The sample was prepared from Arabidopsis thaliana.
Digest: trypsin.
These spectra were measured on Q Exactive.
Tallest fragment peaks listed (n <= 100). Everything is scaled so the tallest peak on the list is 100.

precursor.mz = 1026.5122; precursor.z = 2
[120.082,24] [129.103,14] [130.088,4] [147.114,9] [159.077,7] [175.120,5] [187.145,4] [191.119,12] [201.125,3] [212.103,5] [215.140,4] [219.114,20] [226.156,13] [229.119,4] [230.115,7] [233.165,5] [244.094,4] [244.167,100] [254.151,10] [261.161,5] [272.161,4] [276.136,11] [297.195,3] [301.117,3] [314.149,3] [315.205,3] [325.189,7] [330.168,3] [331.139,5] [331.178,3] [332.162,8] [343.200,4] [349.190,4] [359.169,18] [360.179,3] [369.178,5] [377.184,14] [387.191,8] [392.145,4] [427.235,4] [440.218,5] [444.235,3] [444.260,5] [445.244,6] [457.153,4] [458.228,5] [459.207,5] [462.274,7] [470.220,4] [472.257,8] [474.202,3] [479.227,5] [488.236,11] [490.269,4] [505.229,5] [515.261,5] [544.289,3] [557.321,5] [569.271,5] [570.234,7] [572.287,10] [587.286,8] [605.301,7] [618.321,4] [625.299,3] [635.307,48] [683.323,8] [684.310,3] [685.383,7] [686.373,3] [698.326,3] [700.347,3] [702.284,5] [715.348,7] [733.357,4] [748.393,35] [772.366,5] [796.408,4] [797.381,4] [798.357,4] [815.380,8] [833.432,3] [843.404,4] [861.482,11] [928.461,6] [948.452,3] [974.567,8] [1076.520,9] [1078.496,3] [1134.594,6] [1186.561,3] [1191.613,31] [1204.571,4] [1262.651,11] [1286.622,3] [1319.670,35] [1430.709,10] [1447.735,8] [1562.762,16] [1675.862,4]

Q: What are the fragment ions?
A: 147.114 -> y1 +K, 244.167 -> y2 +P, 488.236 -> y4 +ED, 635.307 -> y5 +F, 748.393 -> y6 +I, 861.482 -> y7 +I, 974.567 -> y8 +L, 1134.594 -> y9 +C(+57.02), 1191.613 -> y10 +G, 1262.651 -> y11 +A, 1319.670 -> y12 +G, 1447.735 -> y13 +Q, 1562.762 -> y14 +D, 219.114 -> b2 +FA, 276.136 -> b3 +G, 377.184 -> b4 +T, 490.269 -> b5 +L, 605.301 -> b6 +D, 733.357 -> b7 +Q, 129.103 -> y1-H2O, 130.088 -> y1-NH3, 226.156 -> y2-H2O, 1430.709 -> y13-NH3, 472.257 -> b5-H2O, 587.286 -> b6-H2O, 715.348 -> b7-H2O, 772.366 -> b8-H2O, 843.404 -> b9-H2O, 1286.622 -> b13-H2O, 191.119 -> a2, 349.190 -> a4, 462.274 -> a5, 159.077 -> int(GT), 187.145 -> int(TL-CO), 201.125 -> int(LD-CO), 212.103 -> int(AGT-H2O), 215.140 -> int(TL), 229.119 -> int(LD), 230.115 -> int(AGT), 233.165 -> int(IF-CO), 244.094 -> int(DQ), 254.151 -> int(GTL-H2O), 261.161 -> int(IF), 272.161 -> int(GTL), 301.117 -> int(DQG), 314.149 -> int(QGAG), 330.168 -> int(TLD), 343.200 -> int(AGTL), 387.191 -> int(GTLD), 392.145 -> int(FED), 458.228 -> int(TLDQ), 505.229 -> int(IFED), 120.082 -> imm F

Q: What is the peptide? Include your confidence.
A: FAGTLDQGAGC(+57.02)LIIFEDPK (high, 99%)